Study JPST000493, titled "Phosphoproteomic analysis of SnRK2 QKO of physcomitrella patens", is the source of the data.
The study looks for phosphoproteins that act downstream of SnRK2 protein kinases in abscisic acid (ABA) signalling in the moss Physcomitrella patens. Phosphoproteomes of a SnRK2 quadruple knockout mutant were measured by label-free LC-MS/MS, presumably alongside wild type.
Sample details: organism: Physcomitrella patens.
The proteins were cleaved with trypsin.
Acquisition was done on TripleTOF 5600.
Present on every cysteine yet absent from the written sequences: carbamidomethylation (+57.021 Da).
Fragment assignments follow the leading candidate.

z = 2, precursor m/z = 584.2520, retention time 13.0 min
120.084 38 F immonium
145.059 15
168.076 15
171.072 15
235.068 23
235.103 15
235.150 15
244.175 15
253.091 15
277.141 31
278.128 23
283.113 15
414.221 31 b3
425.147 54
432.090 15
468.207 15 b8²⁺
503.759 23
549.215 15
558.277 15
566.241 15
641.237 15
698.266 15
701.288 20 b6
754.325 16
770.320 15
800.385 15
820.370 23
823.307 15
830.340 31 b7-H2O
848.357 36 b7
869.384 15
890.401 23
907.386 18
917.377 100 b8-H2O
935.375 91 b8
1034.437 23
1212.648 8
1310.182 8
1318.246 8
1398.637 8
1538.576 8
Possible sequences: {"YLHDGDFSVD": "low, 45%"}
Observed mass: 1166.489 Da